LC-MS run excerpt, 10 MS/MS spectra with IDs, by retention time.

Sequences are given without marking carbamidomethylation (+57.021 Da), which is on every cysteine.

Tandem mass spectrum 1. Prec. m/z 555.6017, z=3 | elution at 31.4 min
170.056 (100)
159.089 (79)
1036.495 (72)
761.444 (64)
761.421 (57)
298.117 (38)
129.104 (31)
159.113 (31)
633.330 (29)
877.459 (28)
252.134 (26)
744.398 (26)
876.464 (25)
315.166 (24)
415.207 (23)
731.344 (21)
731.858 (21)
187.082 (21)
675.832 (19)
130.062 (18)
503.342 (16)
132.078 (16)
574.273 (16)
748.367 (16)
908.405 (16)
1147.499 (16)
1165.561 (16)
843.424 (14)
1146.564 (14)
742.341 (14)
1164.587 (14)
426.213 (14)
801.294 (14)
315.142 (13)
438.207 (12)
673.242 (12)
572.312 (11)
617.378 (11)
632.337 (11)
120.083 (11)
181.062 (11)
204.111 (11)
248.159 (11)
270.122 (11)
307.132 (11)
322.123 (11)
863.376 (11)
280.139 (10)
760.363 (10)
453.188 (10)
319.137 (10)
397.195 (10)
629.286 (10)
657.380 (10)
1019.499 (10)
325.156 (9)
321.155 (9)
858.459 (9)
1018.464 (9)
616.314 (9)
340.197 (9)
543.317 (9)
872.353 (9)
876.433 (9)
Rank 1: WQSVQCDGSNRVTK
Certainty: 0.90
Alternatives: none close
PTMs: only the fixed ones | Precursor mass error: +5.8 ppm | Cleavages seen: 7 of 13 | Order not shown by the fragments: W1-Q2, S3-Q5, G8-S9, R11-V12, T13-K14
Fragment ions: 129.104 [y1-H2O]; 159.089 [immonium W]; 248.159 [y2]; 298.117 [b2-NH3]; 315.142 [b2]; 415.207 [internal GSNR]; 503.342 [y4]; 574.273 [y10-NH3²⁺]; 617.378 [y5]; 675.832 [y12²⁺]; 731.344 [y13-NH3²⁺]; 744.398 [y7-NH3]; 761.421 [y7]; 858.459 [y8-H2O]; 876.464 [y8]; 1018.464 [y9-H2O]; 1036.495 [y9]; 1146.564 [y10-H2O]; 1147.499 [y10-NH3]

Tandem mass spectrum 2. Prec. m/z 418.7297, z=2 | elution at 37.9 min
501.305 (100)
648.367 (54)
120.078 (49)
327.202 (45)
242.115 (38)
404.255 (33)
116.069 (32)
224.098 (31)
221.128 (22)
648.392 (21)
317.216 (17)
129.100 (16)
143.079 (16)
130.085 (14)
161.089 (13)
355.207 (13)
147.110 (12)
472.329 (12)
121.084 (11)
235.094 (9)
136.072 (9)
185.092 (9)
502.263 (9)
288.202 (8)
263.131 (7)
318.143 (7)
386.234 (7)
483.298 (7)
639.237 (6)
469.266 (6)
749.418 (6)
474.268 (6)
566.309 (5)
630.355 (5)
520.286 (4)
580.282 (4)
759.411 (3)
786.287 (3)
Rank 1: STFPSGIK
Certainty: 0.99
Alternatives: none close
PTMs: none | Precursor mass error: +1.0 ppm | Cleavages seen: 6 of 7 | Order not shown by the fragments: G6-I7
Fragment ions: 120.078 [immonium F]; 129.100 [y1-H2O]; 130.085 [y1-NH3]; 147.110 [y1]; 161.089 [a2]; 185.092 [internal PS]; 242.115 [internal PSG]; 317.216 [y3]; 318.143 [b3-H2O]; 386.234 [y4-H2O]; 404.255 [y4]; 483.298 [y5-H2O]; 501.305 [y5]; 630.355 [y6-H2O]; 648.367 [y6]; 749.418 [y7]

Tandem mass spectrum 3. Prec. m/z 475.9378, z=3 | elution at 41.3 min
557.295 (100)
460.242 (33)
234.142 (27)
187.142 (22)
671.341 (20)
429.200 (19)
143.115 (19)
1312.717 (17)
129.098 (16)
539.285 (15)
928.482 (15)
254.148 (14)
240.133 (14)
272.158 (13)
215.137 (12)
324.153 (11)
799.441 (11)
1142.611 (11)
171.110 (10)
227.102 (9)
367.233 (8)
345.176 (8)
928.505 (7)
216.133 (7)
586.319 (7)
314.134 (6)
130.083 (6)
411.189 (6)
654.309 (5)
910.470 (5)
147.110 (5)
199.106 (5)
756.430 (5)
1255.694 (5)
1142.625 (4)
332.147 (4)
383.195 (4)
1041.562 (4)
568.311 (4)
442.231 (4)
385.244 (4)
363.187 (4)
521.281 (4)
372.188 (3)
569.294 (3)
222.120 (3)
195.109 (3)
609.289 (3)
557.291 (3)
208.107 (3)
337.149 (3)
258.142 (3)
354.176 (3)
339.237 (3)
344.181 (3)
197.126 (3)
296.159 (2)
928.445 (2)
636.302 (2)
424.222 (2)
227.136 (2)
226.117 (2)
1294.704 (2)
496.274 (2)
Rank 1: LGITIEKNPPESK
Certainty: 0.99
Alternatives: none close
PTMs: none | Precursor mass error: +2.9 ppm | Cleavages seen: 11 of 12 | Order not shown by the fragments: S12-K13
Fragment ions: 171.110 [b2]; 216.133 [y2-H2O]; 234.142 [y2]; 314.134 [internal PES]; 344.181 [internal TIE]; 345.176 [y3-H2O]; 354.176 [internal EKN-H2O]; 363.187 [y3]; 367.233 [b4-H2O]; 372.188 [internal EKN]; 385.244 [b4]; 411.189 [internal PPES]; 442.231 [y4-H2O]; 460.242 [y4]; 521.281 [y9²⁺]; 539.285 [y5-H2O]; 557.291 [y5]; 654.309 [y6-NH3]; 671.341 [y6]; 799.441 [y7]; 910.470 [y8-H2O]; 928.482 [y8]; 1041.562 [y9]; 1142.611 [y10]; 1255.694 [y11]; 1294.704 [y12-H2O]; 1312.717 [y12]

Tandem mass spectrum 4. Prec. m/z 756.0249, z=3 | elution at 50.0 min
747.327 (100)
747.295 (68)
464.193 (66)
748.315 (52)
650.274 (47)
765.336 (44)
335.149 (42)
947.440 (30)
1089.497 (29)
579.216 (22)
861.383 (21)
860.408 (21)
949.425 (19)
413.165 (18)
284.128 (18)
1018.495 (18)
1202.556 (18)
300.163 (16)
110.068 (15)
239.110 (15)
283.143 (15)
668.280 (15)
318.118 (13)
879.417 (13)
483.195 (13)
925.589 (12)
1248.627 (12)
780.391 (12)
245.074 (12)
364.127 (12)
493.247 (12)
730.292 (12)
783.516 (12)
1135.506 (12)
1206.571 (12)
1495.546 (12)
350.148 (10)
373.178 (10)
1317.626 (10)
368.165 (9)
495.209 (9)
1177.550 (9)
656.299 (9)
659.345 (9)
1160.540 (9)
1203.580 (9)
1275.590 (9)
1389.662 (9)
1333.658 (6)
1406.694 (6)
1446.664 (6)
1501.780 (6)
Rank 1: IGEPGQTHEDLAASLPADECR
Certainty: 0.90
Alternatives: none close
PTMs: only the fixed ones | Precursor mass error: +8.7 ppm | Cleavages seen: 10 of 20 | Order not shown by the fragments: I1-E3, P4-H8, D10-L11, P16-A17, C20-R21
Fragment ions: 283.143 [internal PGQ]; 318.118 [y2-NH3]; 335.149 [y2]; 413.165 [internal PADE]; 464.193 [y3]; 579.216 [y4]; 656.299 [y18³⁺]; 730.292 [y6-NH3]; 747.295 [y6]; 860.408 [y7]; 947.440 [y8]; 949.425 [b9]; 1089.497 [y10]; 1160.540 [b11-NH3]; 1177.550 [b11]; 1317.626 [y12]; 1446.664 [y13]

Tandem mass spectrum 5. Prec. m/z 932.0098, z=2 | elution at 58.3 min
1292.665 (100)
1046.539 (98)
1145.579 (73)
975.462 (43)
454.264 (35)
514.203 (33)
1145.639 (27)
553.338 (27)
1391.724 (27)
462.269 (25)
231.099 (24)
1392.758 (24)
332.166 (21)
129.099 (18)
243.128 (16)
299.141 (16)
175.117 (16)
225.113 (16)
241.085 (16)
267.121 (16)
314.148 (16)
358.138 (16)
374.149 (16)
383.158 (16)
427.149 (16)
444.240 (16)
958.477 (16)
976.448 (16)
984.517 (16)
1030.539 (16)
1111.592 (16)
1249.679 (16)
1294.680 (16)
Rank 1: KTEIVFVAPTGEEISSR
Certainty: 0.90
Alternatives: none close
PTMs: none | Precursor mass error: +14.2 ppm | Cleavages seen: 6 of 16 | Order not shown by the fragments: K1-I4, V7-A8, P9-E13, I14-S16
Fragment ions: 175.117 [y1]; 454.264 [b4-H2O]; 462.269 [y4]; 553.338 [b5-H2O]; 975.462 [y9]; 1145.579 [y11]; 1292.665 [y12]; 1391.724 [y13]

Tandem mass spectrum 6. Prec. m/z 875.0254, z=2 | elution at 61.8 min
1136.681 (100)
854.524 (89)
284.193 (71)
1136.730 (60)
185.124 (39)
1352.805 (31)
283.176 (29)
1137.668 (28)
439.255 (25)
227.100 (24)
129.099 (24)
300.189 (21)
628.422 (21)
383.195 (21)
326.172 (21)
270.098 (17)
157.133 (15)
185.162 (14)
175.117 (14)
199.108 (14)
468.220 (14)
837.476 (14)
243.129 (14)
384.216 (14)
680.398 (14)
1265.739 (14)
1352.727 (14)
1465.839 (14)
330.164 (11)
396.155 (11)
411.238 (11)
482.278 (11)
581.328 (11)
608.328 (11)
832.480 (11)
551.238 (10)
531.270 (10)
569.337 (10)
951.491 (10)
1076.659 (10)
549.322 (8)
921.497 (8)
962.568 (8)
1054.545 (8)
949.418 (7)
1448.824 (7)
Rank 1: AIVISEPGKPEVLQLR
Certainty: 0.90
Alternatives: none close
PTMs: none | Precursor mass error: +9.5 ppm | Cleavages seen: 7 of 15 | Order not shown by the fragments: A1-V3, P7-K9, P10-E11, V12-L15
Fragment ions: 157.133 [a2]; 175.117 [y1]; 283.176 [internal PGK]; 284.193 [b3]; 326.172 [internal PEV]; 330.164 [internal ISE]; 439.255 [b9-H2O²⁺]; 628.422 [y5]; 680.398 [internal PEVLQL]; 837.476 [y7-NH3]; 854.524 [y7]; 1136.681 [y10]; 1265.739 [y11]; 1352.727 [y12]; 1448.824 [y13-NH3]; 1465.839 [y13]

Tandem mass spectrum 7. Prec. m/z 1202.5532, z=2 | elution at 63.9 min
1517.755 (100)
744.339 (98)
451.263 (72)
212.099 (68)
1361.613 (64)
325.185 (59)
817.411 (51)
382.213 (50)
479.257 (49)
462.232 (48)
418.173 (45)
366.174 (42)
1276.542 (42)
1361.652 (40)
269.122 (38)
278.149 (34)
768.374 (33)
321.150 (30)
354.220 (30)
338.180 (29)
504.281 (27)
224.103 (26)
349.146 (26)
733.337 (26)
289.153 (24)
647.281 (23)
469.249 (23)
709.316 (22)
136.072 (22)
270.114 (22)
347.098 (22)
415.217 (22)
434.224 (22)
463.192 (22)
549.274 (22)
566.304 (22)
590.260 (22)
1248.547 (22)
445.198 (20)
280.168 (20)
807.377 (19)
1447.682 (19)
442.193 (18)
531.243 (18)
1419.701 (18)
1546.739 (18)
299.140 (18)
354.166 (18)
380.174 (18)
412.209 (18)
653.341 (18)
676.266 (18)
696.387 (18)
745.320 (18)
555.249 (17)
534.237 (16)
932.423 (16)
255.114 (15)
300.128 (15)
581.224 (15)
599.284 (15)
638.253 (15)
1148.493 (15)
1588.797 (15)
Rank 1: IGYYRDYCGQLGVDPGPNLSC
Certainty: 0.90
Alternatives: none close
PTMs: only the fixed ones | Precursor mass error: +12.3 ppm | Cleavages seen: 7 of 20 | Order not shown by the fragments: I1-R5, Y7-G9, L11-D14, P17-C21
Fragment ions: 590.260 [y5]; 647.281 [y6]; 653.341 [b5]; 744.339 [y7]; 768.374 [b6]; 1148.493 [b9]; 1248.547 [a10]; 1276.542 [b10]

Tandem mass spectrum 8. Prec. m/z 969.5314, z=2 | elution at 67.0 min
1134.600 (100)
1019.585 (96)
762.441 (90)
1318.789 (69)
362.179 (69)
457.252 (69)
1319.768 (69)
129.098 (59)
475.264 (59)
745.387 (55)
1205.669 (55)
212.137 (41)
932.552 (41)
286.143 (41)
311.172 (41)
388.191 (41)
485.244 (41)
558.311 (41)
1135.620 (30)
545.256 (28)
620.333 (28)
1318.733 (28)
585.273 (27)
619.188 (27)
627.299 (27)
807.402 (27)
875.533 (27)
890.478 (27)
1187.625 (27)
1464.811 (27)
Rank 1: KAEQYLADSGIPYTIIR
Certainty: 0.90
Alternatives: none close
PTMs: none | Precursor mass error: +11.6 ppm | Cleavages seen: 6 of 16 | Order not shown by the fragments: K1-Y5, L6-A7, P12-R17
Fragment ions: 311.172 [b3-H2O]; 762.441 [y6]; 875.533 [y7]; 932.552 [y8]; 1019.585 [y9]; 1134.600 [y10]; 1318.733 [y12]

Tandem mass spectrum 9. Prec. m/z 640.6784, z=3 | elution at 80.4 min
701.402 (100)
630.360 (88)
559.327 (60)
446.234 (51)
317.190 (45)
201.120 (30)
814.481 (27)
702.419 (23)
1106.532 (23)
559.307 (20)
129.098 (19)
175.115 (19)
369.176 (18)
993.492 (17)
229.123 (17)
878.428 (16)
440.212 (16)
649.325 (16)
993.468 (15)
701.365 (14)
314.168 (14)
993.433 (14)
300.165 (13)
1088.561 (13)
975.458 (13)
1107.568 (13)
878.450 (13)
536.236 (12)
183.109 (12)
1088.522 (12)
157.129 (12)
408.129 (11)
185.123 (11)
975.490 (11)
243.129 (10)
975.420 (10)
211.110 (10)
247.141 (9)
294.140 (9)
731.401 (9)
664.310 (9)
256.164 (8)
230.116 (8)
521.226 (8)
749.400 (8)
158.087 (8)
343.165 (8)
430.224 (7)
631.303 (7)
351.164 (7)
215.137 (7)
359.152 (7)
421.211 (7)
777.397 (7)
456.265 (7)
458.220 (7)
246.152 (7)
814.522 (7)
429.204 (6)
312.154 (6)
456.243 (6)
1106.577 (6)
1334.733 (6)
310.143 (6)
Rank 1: EVTGAKYEDLLAAIEAAR
Certainty: 0.99
Alternatives: none close
PTMs: none | Precursor mass error: +7.0 ppm | Cleavages seen: 10 of 17 | Order not shown by the fragments: E1-A5, K6-E8, A17-R18
Fragment ions: 201.120 [a2]; 211.110 [b2-H2O]; 230.116 [internal TGA]; 246.152 [y2]; 256.164 [internal LAA]; 300.165 [y3-NH3]; 312.154 [b3-H2O]; 317.190 [y3]; 369.176 [b4-H2O]; 421.211 [internal KYE]; 429.204 [y4-NH3]; 440.212 [b5-H2O]; 446.234 [y4]; 458.220 [b5]; 521.226 [internal YEDL]; 536.236 [internal KYED]; 559.327 [y5]; 630.360 [y6]; 701.402 [y7]; 814.481 [y8]; 878.428 [b8]; 975.458 [b9-H2O]; 993.468 [b9]; 1088.522 [b10-H2O]; 1106.532 [b10]

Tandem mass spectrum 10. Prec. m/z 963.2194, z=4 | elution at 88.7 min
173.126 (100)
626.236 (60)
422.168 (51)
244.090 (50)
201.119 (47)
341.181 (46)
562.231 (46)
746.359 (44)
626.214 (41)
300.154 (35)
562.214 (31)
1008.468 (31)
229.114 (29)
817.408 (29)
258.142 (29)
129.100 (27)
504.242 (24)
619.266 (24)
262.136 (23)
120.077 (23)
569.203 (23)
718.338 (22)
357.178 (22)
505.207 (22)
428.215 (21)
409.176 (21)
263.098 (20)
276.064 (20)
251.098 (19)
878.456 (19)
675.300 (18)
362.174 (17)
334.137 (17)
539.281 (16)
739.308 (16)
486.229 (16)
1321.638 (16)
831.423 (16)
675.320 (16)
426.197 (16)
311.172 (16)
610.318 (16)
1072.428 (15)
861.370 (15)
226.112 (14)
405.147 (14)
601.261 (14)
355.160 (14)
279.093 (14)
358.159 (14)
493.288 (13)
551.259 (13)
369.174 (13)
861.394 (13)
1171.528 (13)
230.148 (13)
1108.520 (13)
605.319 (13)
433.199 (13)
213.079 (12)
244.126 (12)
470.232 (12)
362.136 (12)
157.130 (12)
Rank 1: SLGADLAIDYTKENIEDLPDKYDVVFDAIGM[+15.9949]CDK
Certainty: 0.90
Alternatives: none close
PTMs: oxidation on M31 | Precursor mass error: +12.3 ppm | Cleavages seen: 10 of 33 | Order not shown by the fragments: S1-L2, A4-N14, I15-V24, F26-A28, D33-K34
Fragment ions: 129.100 [y1-H2O]; 173.126 [a2]; 201.119 [b2]; 230.148 [a3]; 244.090 [internal GAD]; 244.126 [y2-H2O]; 258.142 [b3]; 262.136 [y2]; 300.154 [internal ADL]; 311.172 [b4-H2O]; 334.137 [internal FDA]; 341.181 [internal PDK]; 358.159 [internal IED]; 405.147 [y3-NH3]; 422.168 [y3]; 426.197 [b5-H2O]; 504.242 [internal PDKY]; 505.207 [y4-CH4SO]; 539.281 [b6-H2O]; 569.203 [y4]; 610.318 [b7-H2O]; 619.266 [internal PDKYD]; 626.236 [y5]; 718.338 [internal PDKYDV]; 739.308 [y6]; 746.359 [b14²⁺]; 861.370 [y8-CH4SO]; 1072.428 [y9]; 1171.528 [y10]

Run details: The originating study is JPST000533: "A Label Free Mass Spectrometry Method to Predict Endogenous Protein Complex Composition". organism=Arabidopsis thaliana. The protease here was trypsin.